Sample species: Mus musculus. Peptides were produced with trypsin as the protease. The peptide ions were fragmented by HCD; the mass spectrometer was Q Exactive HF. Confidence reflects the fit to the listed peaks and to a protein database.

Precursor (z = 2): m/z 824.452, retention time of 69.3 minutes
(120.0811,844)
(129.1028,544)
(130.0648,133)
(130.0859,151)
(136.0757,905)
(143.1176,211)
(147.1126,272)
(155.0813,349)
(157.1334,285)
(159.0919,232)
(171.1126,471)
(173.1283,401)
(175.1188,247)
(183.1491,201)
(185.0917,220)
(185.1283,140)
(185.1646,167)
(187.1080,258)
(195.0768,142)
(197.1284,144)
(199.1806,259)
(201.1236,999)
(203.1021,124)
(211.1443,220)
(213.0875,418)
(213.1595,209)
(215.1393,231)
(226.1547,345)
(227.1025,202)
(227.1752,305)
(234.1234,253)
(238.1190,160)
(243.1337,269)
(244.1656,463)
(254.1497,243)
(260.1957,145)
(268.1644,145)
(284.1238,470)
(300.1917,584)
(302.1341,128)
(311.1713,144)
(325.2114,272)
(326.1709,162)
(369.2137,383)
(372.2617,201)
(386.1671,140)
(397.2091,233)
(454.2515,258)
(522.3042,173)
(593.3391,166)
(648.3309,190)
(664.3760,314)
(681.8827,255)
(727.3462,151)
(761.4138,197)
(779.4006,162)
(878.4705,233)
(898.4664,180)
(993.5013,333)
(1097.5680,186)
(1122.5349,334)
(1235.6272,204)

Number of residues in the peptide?
Its length is 15 residues.

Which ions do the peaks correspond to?
175.1188 [y1 +R], 522.3042 [y4 +FLS], 593.3391 [y5 +A], 664.3760 [y6 +A], 779.4006 [y7 +D], 878.4705 [y8 +V], 993.5013 [y9 +D], 1122.5349 [y10 +E], 1235.6272 [y11 +L], 201.1236 [b2 +SL], 300.1917 [b3 +V], 173.1283 [a2], 120.0811 [Imm-F]

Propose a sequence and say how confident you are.
SLVLLEDVDAAFLSR, confident

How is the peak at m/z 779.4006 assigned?
The ion at m/z 779.4006 is y7, corresponding to the last 7 residues (DAAFLSR), charge 1+.

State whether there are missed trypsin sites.
No, none.